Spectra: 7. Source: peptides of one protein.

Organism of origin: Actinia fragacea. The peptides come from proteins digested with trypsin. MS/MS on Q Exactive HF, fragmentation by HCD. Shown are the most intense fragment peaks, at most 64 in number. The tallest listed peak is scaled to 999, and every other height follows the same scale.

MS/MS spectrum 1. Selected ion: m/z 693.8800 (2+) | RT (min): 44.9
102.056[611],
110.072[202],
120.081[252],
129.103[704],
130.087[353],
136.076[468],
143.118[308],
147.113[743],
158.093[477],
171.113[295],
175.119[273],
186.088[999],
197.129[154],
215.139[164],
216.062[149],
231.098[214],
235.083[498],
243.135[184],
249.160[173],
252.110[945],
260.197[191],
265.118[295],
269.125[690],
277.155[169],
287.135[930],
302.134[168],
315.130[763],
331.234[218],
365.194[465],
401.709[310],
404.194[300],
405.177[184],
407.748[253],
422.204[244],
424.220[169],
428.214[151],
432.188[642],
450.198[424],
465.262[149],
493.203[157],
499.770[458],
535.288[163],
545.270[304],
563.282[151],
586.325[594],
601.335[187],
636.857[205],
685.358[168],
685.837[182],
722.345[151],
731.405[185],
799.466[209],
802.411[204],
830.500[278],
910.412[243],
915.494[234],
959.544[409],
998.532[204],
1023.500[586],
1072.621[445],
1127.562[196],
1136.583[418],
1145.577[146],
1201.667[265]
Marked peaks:
  147.11 y_1 +K
  260.20 y_2 +L
  331.23 y_3 +A
  830.50 y_7
  959.54 y_8 +E
  1072.62 y_9 +L
  1201.67 y_10 +E
  601.34 y_10^2
  636.86 y_11^2 +A
  186.09 b_2 +NA
  315.13 b_3 +E
  428.21 b_4 +L
  685.36 b_6 +EK
  1127.56 b_10
  129.10 y_1-H2O
  130.09 y_1-NH3
  158.09 a_2
  287.14 a_3
  102.06 E immonium
Candidate: NAELEKELEALK (prob. 99%)
Probably mixed in: NHLIDEIENYK [z=2] - b_2 252.11, b_3 365.19, y_3 424.22, b_6 722.35, y_7 910.41, y_8 1023.50, y_9 1136.58

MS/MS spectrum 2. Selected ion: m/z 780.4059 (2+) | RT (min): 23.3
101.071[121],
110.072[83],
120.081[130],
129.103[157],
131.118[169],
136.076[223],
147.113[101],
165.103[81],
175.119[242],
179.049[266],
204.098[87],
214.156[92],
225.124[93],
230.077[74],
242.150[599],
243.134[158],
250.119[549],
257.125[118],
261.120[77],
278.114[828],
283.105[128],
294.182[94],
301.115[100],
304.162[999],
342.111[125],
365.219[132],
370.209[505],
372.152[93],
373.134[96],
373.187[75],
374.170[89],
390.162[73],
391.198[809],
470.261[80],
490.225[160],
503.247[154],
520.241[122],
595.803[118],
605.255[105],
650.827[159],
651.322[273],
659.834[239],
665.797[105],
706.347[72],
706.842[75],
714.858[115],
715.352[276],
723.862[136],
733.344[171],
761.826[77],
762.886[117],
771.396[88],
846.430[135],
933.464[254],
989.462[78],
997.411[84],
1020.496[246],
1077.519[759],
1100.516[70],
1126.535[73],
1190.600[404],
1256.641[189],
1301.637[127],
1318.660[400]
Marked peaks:
  175.12 y_1 +R
  304.16 y_2 +E
  490.23 y_4 +AD
  605.26 y_5 +D
  733.34 y_6 +K
  846.43 y_7 +L
  933.46 y_8 +S
  1020.50 y_9 +S
  1077.52 y_10 +G
  1190.60 y_11 +L
  595.80 y_11^2
  1318.66 y_12 +Q
  659.83 y_12^2
  723.86 y_13^2 +Q
  242.15 b_2 +IQ
  370.21 b_3 +Q
  1256.64 b_12
  1301.64 y_12-NH3
  650.83 y_12-H2O^2
  651.32 y_12-NH3^2
  714.86 y_13-H2O^2
  715.35 y_13-NH3^2
  225.12 b_2-NH3
  214.16 a_2
  771.40 prec-H2O^2
  257.13 int QQ
  101.07 Q immonium
Candidate: IQQLGSSLKDADER (prob. 99%)

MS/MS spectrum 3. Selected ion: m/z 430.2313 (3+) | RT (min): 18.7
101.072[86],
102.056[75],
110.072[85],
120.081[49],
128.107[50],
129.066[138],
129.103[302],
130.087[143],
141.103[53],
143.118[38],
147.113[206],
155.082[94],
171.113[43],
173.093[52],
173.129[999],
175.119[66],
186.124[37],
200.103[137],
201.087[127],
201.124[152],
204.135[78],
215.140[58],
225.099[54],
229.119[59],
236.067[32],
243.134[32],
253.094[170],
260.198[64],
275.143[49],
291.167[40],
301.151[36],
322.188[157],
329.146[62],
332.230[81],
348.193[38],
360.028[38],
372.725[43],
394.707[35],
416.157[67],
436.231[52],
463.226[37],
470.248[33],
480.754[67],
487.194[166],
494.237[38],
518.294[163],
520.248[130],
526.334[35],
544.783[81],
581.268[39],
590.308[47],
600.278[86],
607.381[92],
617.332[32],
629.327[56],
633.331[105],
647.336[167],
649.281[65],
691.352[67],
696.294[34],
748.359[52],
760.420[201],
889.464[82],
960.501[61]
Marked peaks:
  147.11 y_1 +K
  204.14 y_2 +G
  332.23 y_3 +K
  518.29 y_5 +GE
  647.34 y_6 +E
  760.42 y_7 +L
  889.46 y_8 +E
  960.50 y_9 +A
  480.75 y_9^2
  544.78 y_11^2 +GA
  201.12 b_2 +SI
  129.10 y_1-H2O
  130.09 y_1-NH3
  186.12 y_2-H2O
  629.33 y_6-H2O
  436.23 y_8-H2O^2
  173.13 a_2
  101.07 int GA-CO
  129.07 int GA
  143.12 int IG-CO
  171.11 int IG
  173.09 int AE-CO
  200.10 int GAA
  201.09 int AE
  215.14 int EL-CO
  243.13 int EL
  329.15 int GAAE
  102.06 E immonium
Candidate: SIGAAELEGEKGK (prob. 99%)

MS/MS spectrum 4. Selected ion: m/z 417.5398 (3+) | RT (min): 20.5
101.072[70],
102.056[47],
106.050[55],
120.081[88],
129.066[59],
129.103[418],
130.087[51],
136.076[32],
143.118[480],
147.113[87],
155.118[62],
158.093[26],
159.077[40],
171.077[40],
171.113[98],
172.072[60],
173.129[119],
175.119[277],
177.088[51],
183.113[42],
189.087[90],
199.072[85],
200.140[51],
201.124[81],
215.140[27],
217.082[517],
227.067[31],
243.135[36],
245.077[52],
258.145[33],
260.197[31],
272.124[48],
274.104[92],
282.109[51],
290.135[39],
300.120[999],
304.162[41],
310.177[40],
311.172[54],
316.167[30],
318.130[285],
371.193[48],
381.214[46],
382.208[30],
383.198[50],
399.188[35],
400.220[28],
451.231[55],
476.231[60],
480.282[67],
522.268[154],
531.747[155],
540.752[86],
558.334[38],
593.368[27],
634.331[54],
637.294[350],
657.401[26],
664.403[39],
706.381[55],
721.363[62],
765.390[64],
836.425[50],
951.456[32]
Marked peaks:
  175.12 y_1 +R
  304.16 y_2 +E
  451.23 y_3 +F
  522.27 y_4 +A
  637.29 y_5 +D
  765.39 y_6 +K
  383.20 y_6^2
  836.43 y_7 +A
  951.46 y_8 +D
  476.23 y_8^2
  540.75 y_9^2 +E
  171.11 b_2 +AV
  158.09 y_1-NH3
  531.75 y_9-H2O^2
  143.12 a_2
  102.06 E immonium
  120.08 F immonium
Candidate: AVEDAKDAFER (prob. 99%)

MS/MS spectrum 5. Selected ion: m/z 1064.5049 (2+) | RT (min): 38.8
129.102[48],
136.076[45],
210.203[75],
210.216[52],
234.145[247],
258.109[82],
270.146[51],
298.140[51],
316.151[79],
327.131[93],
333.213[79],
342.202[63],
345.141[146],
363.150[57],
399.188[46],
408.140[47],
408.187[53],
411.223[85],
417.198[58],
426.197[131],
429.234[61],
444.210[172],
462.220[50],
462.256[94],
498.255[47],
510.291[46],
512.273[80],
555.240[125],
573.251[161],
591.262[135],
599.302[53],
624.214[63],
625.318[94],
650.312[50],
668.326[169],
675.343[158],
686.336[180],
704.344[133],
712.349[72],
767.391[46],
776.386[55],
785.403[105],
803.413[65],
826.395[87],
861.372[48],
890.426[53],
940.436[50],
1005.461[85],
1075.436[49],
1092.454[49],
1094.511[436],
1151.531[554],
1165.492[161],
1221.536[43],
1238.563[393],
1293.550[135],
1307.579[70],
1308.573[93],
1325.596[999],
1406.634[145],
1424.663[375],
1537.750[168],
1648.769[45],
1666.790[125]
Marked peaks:
  234.15 y_2 +SK
  333.21 y_3 +V
  462.26 y_4 +E
  625.32 y_5 +Y
  712.35 y_6 +S
  826.40 y_7 +N
  940.44 y_8 +N
  1094.51 y_10 +PG
  1151.53 y_11 +G
  1238.56 y_12 +S
  1325.60 y_13 +S
  1424.66 y_14 +V
  1537.75 y_15 +L
  1666.79 y_16 +E
  363.15 b_4
  462.22 b_5 +V
  591.26 b_6 +E
  704.34 b_7 +L
  803.41 b_8 +V
  129.10 y_1-H2O
  1221.54 y_12-NH3
  1307.58 y_13-H2O
  1308.57 y_13-NH3
  258.11 b_3-H2O
  345.14 b_4-H2O
  444.21 b_5-H2O
  573.25 b_6-H2O
  686.34 b_7-H2O
  785.40 b_8-H2O
  298.14 int SVE-H2O
  316.15 int SVE
  342.20 int VEL
  417.20 int TSVE
  429.23 int SVEL
  136.08 Y immonium
Candidate: SSTSVELVSSGPGNNSYEVSK (prob. 99%)

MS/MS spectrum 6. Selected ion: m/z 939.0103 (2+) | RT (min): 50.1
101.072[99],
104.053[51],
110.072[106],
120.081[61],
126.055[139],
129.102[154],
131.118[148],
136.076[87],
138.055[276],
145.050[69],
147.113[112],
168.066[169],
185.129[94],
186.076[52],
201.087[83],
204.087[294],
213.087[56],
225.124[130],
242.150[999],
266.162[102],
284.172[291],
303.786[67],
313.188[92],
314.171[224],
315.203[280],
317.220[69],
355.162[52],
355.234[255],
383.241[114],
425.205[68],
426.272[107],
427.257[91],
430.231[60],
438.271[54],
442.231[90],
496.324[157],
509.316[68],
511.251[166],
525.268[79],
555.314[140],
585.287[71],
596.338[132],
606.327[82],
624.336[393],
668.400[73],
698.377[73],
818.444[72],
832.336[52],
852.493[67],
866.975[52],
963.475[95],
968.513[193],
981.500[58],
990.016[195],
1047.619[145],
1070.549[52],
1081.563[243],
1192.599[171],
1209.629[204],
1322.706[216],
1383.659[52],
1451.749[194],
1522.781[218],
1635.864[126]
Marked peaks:
  147.11 y_1 +K
  284.17 y_2 +H
  383.24 y_3 +V
  496.32 y_4 +L
  852.49 y_7 +NEI
  1081.56 y_9 +ND
  1209.63 y_10 +Q
  1322.71 y_11 +L
  1451.75 y_12 +E
  1522.78 y_13 +A
  1635.86 y_14 +I
  818.44 y_14^2
  242.15 b_2 +LQ
  355.23 b_3 +I
  426.27 b_4 +A
  555.31 b_5 +E
  668.40 b_6 +L
  129.10 y_1-H2O
  266.16 y_2-H2O
  1192.60 y_10-NH3
  225.12 b_2-NH3
  185.13 int IA
  201.09 int AE
  313.19 int QIA
  314.17 int IAE
  427.26 int IAEL
  442.23 int QIAE
  101.07 Q immonium
  110.07 H immonium
Candidate: LQIAELQNDNEILVHK (prob. 99%)

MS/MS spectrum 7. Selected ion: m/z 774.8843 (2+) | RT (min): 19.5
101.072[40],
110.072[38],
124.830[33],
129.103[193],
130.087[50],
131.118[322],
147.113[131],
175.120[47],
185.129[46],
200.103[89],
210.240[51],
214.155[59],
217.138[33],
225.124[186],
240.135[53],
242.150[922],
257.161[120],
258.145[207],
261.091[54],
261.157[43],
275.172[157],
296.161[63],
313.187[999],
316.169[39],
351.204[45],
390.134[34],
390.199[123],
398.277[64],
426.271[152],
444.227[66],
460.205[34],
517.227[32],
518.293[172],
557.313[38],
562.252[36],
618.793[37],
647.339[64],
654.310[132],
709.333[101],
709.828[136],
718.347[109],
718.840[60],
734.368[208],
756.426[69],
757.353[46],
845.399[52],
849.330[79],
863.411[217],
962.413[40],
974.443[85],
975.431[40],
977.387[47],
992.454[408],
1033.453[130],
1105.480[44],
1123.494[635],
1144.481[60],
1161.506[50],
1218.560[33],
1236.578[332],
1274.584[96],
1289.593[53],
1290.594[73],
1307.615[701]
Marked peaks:
  147.11 y_1 +K
  275.17 y_2 +Q
  390.20 y_3 +D
  518.29 y_4 +K
  647.34 y_5 +E
  734.37 y_6 +S
  863.41 y_7 +E
  992.45 y_8 +E
  1123.49 y_9 +M
  562.25 y_9^2
  1236.58 y_10 +L
  618.79 y_10^2
  1307.62 y_11 +A
  654.31 y_11^2
  718.35 y_12^2 +Q
  242.15 b_2 +IQ
  313.19 b_3 +A
  426.27 b_4 +L
  557.31 b_5 +M
  1274.58 b_11
  129.10 y_1-H2O
  130.09 y_1-NH3
  257.16 y_2-H2O
  258.15 y_2-NH3
  845.40 y_7-H2O
  974.44 y_8-H2O
  975.43 y_8-NH3
  1105.48 y_9-H2O
  1218.56 y_10-H2O
  1290.59 y_11-NH3
  709.33 y_12-H2O^2
  709.83 y_12-NH3^2
  225.12 b_2-NH3
  296.16 b_3-NH3
  214.16 a_2
  398.28 a_4
  185.13 int AL
  200.10 int QA
  261.09 int ME
  316.17 int ALM
  390.13 int MEE
  444.23 int QALM
  460.21 int SEKD
  101.07 Q immonium
Candidate: IQALMEESEKDQK (prob. 99%)

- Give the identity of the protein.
  GRIP and coiled-coil domain-containing protein 2-like (LOC116301995, A0A6P8IJG5, Actinia tenebrosa).